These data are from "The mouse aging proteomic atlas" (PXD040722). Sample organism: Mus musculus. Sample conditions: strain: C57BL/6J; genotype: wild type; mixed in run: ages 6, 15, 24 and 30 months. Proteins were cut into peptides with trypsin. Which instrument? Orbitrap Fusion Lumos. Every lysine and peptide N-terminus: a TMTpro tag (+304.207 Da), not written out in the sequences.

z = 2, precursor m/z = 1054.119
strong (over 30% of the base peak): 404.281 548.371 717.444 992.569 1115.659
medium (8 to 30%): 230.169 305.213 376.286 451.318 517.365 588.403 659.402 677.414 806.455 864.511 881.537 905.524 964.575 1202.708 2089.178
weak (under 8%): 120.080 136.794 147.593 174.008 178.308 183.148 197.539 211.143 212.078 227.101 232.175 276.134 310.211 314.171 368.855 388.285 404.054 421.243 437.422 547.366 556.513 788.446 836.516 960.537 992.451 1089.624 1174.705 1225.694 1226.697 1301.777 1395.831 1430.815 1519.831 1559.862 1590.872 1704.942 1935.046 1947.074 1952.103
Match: VLAEFQPLVEEPK [almost certain]
Mods: only the fixed ones
Backbone bonds with an ion: 12 of 12
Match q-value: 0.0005
Protein: Albumin (Alb, P07724)
Organism: Mus musculus
Observed mass: 2106.223 Da
Cleavage: one end was not made by the enzyme
Assignments:
* 548.371 = y2
* 992.569 = b6
* 717.444 = b4
* 404.281 = b1
* 1115.659 = y7
* 517.365 = b2
* 864.511 = b5
* 588.403 = b3
* 806.455 = y4
* 305.213 = tag ion
* 376.286 = a1
* 677.414 = y3
* 451.318 = y1
* 905.524 = y5
* 964.575 = a6
* 1202.708 = b8
* 659.402 = y3-H2O
* 1226.697 = y8-NH3
* 1301.777 = b9
* 1430.815 = b10
* 1559.862 = b11
* 788.446 = y4-H2O
* 836.516 = a5
* 1519.831 = y10
* 120.080 = imm. F
* 1089.624 = b7
* 1174.705 = a8
* 310.211 = int(PLV)
* 183.148 = int(PL-CO)
* 314.171 = int(LAE)
* 1590.872 = y11
* 211.143 = int(PL)
* 276.134 = int(FQ)
* 227.101 = int(EP)